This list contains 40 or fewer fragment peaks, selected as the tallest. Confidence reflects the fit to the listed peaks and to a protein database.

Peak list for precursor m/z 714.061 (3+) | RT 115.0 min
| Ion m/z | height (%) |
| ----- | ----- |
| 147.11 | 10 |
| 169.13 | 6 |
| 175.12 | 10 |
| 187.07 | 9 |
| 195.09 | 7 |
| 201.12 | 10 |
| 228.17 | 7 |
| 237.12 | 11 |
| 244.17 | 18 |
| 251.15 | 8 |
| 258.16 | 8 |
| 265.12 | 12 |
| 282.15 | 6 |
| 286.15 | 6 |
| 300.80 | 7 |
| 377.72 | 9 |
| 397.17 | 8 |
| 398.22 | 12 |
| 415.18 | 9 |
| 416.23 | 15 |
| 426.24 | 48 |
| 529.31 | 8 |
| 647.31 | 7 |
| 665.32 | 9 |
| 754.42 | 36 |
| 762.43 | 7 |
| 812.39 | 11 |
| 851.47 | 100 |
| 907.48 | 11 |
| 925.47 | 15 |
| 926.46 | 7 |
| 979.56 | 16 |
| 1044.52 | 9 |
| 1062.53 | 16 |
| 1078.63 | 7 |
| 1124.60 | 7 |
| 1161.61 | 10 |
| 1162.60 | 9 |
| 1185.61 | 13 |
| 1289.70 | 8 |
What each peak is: y1 = 175.12; y4 = 416.23; y5 = 529.31; y7 = 754.42; y7++ = 377.72; y8 = 851.47; y8++ = 426.24; y9 = 979.56; y10 = 1078.63; b2 = 187.07; b4 = 415.18; b6 = 665.32; b7 = 812.39; b8 = 925.47; b9 = 1062.53; b10 = 1161.61; b11 = 1289.70; y4-H2O = 398.22; b3-H2O = 282.15; b4-H2O = 397.17; b6-H2O = 647.31; b8-H2O = 907.48; b9-H2O = 1044.52; VK internal = 228.17; IH internal = 251.15
Candidate: EGLDIHFIHVKPPQLPSGR
Estimated probability: 0.99
Mods: none; Calculated monoisotopic mass: 2139.1589 Da; Intensity explained: 74%; Bond coverage: 12 of 18; Source protein: Epoxide hydrolase 1 (Ephx1, P07687); Protein positions: 121-139; Order not fixed by the main ion series: E1-G2, L3-D4, I5-H6, P13-Q14, P16-G18

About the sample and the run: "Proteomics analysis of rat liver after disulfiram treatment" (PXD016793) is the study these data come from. The sample comes from Rattus norvegicus. Sample conditions: strain: Sprague-Dawley; material: liver; treatment: disulfiram; dose: 100 mg/kg body weight; medium: standard diet; time: 12 weeks. The protease used was trypsin. The spectra come from Q Exactive, and fragmentation was by HCD.